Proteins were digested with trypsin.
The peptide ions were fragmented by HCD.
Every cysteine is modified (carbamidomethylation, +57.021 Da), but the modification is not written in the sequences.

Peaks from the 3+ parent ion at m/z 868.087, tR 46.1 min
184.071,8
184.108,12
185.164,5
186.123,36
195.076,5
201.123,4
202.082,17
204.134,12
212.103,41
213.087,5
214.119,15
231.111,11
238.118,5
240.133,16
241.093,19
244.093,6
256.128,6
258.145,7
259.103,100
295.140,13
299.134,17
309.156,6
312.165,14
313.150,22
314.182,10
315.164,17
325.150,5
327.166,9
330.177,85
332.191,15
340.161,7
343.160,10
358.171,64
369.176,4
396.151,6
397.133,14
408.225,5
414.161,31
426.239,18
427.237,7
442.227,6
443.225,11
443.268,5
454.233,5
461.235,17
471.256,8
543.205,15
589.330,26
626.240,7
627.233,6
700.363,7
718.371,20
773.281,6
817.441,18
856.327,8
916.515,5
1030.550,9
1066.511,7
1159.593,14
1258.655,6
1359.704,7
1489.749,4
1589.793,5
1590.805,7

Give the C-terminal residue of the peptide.
Residue: lysine (K).

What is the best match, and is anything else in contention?
GSNVIPNSDETETVENVVEKEQGK [very high]

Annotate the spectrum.
184.07 [internal SN-H2O]; 184.11 [internal PN-CO]; 186.12 [y2-H2O]; 201.12 [internal TV]; 202.08 [internal SN]; 204.13 [y2]; 212.10 [internal PN]; 214.12 [internal NV]; 231.11 [a3]; 240.13 [internal EK-H2O]; 241.09 [b3-H2O]; 244.09 [internal EN]; 258.15 [internal EK]; 259.10 [b3]; 299.13 [internal PNS]; 314.18 [y3-H2O]; 315.16 [y3-NH3]; 325.15 [internal VEN-H2O]; 330.18 [a4]; 332.19 [y3]; 340.16 [b4-H2O]; 343.16 [internal VEN]; 358.17 [b4]; 414.16 [internal PNSD]; 442.23 [internal VENV]; 443.23 [y4-H2O]; 454.23 [b5-NH3]; 461.24 [y4]; 471.26 [b5]; 543.21 [internal PNSDE]; 589.33 [y5]; 700.36 [y6-H2O]; 718.37 [y6]; 817.44 [y7]; 916.52 [y8]; 1030.55 [y9]; 1159.59 [y10]; 1258.66 [y11]; 1359.70 [y12]; 1589.79 [y14]; 1590.81 [y14 13C]

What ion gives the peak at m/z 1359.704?
m/z 1359.704 represents y12, namely the last 12 residues (TVENVVEKEQGK), charge 1+.

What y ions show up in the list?
y2, y3, y4, y5, y6, y7, y8, y9, y10, y11, y12 and y14.

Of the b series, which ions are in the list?
b3, b4 and b5.